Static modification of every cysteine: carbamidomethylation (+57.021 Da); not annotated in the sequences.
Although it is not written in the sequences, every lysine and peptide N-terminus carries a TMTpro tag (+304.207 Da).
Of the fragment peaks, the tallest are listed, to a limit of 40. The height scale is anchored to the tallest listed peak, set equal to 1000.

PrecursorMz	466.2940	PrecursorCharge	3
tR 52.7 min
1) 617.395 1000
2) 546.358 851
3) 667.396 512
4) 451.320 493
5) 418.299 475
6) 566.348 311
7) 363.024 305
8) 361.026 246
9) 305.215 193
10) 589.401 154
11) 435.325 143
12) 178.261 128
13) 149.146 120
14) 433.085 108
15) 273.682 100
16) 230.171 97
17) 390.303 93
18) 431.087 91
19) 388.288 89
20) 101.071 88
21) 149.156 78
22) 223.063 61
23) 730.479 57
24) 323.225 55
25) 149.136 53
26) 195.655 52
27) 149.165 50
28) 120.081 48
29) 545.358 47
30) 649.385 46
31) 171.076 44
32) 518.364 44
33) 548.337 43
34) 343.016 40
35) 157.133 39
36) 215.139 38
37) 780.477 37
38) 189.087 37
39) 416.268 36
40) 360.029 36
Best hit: LQAITDK (confident)
Modified residues: only the fixed ones
Calculated mass: 1395.8583 Da
Mass error: +1.4 ppm
Bond coverage: 6 of 6
From protein: Palmdelphin (Palmd, Q9JHU2)
Precursor neutral mass: 1395.860 Da
Marked peaks:
101.071  imm(Q)
215.139  internal IT
305.215  intact tag
390.303  a1
418.299  b1
451.320  y1
518.364  a2
546.358  b2
548.337  y2-H2O
566.348  y2
589.401  a3
617.395  b3
649.385  y3-H2O
667.396  y3
730.479  b4
780.477  y4

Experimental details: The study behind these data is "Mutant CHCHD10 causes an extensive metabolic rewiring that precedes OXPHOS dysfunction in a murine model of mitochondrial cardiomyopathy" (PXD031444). In terms of species, the sample is from Mus musculus. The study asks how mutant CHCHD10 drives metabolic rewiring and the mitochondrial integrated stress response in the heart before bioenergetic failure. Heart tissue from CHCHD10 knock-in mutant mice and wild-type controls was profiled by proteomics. Conditions of this sample: material: heart. The proteins had been digested by trypsin. MS/MS on Orbitrap Fusion Lumos, fragmentation by HCD.